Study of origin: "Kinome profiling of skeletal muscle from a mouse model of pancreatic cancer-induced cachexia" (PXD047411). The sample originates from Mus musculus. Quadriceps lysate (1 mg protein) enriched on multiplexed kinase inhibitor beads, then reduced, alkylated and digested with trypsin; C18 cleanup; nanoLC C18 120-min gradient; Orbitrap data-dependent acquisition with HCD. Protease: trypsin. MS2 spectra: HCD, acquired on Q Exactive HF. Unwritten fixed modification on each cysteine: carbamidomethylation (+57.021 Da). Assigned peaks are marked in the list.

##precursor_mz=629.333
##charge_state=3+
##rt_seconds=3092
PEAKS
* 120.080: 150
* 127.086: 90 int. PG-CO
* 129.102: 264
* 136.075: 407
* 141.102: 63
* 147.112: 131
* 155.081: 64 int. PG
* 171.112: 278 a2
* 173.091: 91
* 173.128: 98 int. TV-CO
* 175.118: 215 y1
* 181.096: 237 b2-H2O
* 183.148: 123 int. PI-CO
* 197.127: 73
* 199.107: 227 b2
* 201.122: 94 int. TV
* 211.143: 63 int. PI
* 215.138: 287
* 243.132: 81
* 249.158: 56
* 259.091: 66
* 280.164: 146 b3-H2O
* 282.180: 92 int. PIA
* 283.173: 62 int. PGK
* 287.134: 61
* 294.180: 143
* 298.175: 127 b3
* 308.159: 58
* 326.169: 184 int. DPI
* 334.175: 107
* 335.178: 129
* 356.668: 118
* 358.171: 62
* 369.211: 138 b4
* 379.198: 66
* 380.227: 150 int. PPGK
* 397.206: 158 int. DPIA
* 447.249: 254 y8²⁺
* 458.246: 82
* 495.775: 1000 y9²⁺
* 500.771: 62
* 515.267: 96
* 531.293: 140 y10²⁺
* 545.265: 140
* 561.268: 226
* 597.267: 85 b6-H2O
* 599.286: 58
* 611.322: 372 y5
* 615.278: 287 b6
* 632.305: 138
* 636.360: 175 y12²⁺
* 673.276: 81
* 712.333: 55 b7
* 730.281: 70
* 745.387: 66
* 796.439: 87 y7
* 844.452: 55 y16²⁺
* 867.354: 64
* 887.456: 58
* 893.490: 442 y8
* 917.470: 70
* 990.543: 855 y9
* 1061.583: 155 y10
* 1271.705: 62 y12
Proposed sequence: PTVAMDPIAPPGKPQNPR (near certain)
PTMs: none
Molecular formula: C83H136N24O24S
Theoretical neutral mass: 1884.9880 Da
Protein match: Titin (Ttn, A2ASS6)
Residues: 31812-31829
Stretches of unproven order: P1-T2, M5-D6, G12-K13, P14-P17